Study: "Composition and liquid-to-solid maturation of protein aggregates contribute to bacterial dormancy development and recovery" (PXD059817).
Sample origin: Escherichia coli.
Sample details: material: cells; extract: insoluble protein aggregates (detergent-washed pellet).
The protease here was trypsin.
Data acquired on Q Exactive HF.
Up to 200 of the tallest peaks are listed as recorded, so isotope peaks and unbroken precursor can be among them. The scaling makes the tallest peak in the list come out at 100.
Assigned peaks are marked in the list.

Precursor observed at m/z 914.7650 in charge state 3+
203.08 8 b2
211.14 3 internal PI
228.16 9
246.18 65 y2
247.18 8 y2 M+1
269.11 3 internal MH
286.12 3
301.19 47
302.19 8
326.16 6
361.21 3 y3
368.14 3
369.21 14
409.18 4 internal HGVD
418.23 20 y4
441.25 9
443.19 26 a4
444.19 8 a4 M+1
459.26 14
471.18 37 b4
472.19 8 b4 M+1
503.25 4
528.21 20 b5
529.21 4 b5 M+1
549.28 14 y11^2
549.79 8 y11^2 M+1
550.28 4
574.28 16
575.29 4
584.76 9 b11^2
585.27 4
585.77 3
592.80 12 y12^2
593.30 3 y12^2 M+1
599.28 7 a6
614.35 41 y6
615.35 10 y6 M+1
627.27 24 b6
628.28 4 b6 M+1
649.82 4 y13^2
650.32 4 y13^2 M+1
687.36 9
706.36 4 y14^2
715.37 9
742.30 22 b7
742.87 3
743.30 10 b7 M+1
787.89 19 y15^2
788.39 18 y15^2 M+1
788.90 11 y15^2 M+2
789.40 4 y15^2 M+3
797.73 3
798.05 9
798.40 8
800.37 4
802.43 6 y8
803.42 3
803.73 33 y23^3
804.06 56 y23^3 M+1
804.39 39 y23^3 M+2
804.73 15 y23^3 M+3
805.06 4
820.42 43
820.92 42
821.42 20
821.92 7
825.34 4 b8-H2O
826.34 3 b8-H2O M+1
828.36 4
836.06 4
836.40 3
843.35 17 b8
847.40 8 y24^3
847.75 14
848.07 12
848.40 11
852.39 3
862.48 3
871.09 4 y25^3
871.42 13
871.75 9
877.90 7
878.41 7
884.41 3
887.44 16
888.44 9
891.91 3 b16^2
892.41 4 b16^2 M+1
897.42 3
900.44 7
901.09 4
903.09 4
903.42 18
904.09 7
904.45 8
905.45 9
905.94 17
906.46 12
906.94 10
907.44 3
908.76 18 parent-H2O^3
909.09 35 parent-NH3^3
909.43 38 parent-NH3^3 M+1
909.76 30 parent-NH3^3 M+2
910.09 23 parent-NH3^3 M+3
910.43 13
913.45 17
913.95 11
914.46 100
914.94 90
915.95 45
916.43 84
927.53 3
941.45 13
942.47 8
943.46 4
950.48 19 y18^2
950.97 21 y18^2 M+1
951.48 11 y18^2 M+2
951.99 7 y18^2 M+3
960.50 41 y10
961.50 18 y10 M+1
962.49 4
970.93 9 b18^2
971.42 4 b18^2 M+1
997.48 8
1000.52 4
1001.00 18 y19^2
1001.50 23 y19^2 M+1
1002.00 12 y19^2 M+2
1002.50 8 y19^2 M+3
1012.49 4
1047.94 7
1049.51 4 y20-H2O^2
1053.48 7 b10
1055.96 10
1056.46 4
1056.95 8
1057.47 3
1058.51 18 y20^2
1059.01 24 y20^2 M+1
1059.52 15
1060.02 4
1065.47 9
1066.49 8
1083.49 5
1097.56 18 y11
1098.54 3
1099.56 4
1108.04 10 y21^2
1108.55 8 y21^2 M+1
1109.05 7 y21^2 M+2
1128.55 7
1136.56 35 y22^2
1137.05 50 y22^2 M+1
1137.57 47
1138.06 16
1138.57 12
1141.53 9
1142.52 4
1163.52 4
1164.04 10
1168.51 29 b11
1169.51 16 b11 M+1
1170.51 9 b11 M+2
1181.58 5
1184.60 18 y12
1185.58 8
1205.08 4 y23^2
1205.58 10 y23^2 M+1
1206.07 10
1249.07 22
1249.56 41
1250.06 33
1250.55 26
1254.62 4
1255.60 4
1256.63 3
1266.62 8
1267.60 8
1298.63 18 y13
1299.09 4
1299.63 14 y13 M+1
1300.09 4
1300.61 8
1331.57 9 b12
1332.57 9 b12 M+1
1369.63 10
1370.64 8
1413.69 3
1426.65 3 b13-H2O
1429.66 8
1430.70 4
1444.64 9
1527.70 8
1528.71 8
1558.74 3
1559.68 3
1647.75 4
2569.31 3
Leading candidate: MAMHGVDTPIDYLNSHGTSTPVGDVK (secure, 99%)
PTMs: none; Theoretical neutral mass: 2741.2789 Da; Mass error: -2.1 ppm; Explained intensity: 48%; Cleavages seen: 20 of 25; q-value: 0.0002; Order taken from the database: P9-I10, G17-T18, S19-T20, P21-V22, V25-K26